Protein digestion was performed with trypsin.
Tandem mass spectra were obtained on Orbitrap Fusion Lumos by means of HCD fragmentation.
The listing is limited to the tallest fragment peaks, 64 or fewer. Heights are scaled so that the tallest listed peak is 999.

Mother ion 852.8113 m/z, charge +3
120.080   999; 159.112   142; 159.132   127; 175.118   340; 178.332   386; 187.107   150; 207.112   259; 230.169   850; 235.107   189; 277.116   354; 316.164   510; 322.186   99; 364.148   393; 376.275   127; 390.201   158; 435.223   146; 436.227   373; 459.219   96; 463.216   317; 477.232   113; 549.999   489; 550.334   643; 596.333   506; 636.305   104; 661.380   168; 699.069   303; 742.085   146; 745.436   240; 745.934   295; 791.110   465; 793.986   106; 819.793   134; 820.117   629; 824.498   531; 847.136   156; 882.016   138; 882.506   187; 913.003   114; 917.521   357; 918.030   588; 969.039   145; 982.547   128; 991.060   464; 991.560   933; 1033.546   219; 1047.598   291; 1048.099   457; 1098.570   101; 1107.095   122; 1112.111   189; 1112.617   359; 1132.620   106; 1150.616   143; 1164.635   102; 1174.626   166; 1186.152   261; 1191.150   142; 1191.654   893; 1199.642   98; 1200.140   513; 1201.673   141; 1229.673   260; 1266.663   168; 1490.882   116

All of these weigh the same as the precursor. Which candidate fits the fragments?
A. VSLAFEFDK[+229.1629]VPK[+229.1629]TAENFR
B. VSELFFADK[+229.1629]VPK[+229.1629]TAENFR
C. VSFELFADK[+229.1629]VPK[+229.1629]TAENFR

VSFELFADK[+229.1629]VPK[+229.1629]TAENFR, listed as C. Looking at matched b and y ions, we get 9 for A, 11 for B and 14 for C.

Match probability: 0.99
Marked peaks:
175.118  y1
322.186  y2
436.227  y3
636.305  y5
1191.654  y8
596.333  y8 2+
824.498  y10 2+
882.016  y11 2+
917.521  y12 2+
991.060  y13 2+
1047.598  y14 2+
1112.111  y15 2+
187.107  b2
463.216  b4
1266.663  b9
1174.626  y8-NH3
982.547  y13-NH3 2+
316.164  b3-H2O
159.112  a2
435.223  a4
847.136  p-NH3 3+
364.148  SFE internal
390.201  FEL internal
477.232  SFEL internal
120.080  imm. F
230.169  cleaved tag
918.030  y12 2+ 13C
991.560  y13 2+ 13C
1048.099  y14 2+ 13C
1112.617  y15 2+ 13C